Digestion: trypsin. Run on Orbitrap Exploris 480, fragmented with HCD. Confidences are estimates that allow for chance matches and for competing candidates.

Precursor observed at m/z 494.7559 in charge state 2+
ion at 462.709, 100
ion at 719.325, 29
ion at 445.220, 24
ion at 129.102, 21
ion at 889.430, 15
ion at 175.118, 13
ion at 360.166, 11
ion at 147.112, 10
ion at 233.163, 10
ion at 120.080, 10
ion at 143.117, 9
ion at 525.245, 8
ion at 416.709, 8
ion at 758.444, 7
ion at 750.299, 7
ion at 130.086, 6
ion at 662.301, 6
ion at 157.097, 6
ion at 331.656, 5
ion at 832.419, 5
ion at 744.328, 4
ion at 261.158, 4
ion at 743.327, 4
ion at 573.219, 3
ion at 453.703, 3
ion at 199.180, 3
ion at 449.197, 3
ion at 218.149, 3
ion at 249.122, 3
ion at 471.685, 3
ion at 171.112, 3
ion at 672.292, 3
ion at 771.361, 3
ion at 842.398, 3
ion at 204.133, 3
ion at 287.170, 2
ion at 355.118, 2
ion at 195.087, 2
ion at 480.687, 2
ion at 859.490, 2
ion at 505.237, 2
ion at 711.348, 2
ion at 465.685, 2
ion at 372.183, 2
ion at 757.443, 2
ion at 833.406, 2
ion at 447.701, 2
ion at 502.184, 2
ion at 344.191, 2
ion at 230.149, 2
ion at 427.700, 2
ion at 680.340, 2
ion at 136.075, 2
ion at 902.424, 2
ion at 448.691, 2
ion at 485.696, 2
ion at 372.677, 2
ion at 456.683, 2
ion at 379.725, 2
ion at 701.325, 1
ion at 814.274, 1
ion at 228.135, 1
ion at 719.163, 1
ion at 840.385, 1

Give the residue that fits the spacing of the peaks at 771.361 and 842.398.
Taking the difference yields 71.037, in agreement with alanine (A), residue mass 71.037.

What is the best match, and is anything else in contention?
#1 VGIGHC(+57.02)FAK - confident

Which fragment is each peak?
y_1 = 147.112 | y_2 = 218.149 | y_4 = 525.245 | y_5 = 662.301 | y_5^2 = 331.656 | y_6 = 719.325 | y_6^2 = 360.166 | y_7 = 832.419 | y_7^2 = 416.709 | y_8 = 889.430 | y_8^2 = 445.220 | b_2 = 157.097 | b_7 = 771.361 | b_8 = 842.398 | y_1-NH3 = 130.086 | a_2 = 129.102 | internal GI-CO = 143.117 | internal GI = 171.112 | internal GH = 195.087 | internal GIG = 228.135 | internal GHC(+57.02) = 355.118 | internal GHC(+57.02)F = 502.184 | immonium F = 120.080

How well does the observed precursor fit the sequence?
From the calculated m/z, 494.7553, an error of +1.2 ppm follows.